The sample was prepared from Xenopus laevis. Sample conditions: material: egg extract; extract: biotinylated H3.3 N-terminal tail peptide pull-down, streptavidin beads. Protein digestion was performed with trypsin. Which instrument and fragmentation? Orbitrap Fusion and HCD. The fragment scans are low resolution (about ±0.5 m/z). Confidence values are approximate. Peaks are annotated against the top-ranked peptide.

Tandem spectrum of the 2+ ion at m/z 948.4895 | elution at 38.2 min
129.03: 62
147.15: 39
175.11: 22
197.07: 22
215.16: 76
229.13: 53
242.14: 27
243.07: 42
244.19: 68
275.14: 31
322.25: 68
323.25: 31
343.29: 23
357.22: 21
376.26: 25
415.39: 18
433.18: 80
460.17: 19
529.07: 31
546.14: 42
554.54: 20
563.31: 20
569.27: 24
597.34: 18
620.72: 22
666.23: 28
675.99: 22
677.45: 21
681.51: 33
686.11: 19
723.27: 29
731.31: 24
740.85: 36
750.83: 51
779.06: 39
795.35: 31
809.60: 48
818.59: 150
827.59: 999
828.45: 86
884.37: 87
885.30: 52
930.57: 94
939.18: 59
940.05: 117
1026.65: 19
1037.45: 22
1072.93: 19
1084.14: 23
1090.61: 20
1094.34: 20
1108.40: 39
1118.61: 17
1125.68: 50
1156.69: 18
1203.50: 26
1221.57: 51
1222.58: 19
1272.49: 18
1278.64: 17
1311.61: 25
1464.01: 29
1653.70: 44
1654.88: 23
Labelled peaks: 147.15 = y1 +K; 275.14 = y2 +Q; 376.26 = y3 +T; 433.18 = y4 +G; 546.14 = y5 +I; 1125.68 = y10; 563.31 = y10++; 1311.61 = y12 +GE; 779.06 = y15++ +GST; 1653.70 = y16 +P; 827.59 = y16++; 884.37 = y17++ +I; 243.07 = b2 +EI; 1037.45 = b10; 129.03 = y1-H2O; 818.59 = y16-H2O++; 322.25 = b3-H2O; 215.16 = a2; 1654.88 = y16 M+1
Sequences that fit:
- EIPGSTGEHEVTLIGTQK - 99%
PTMs: none | Theoretical neutral mass: 1894.9636 Da | Mass error: +0.4 ppm | Bond coverage: 11 of 17 | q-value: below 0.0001 | Protein's organism: Xenopus laevis | Observed mass: 1894.964 Da | Order not fixed by the main ion series: G4-T6, G7-E8, H9-E10, V11-L13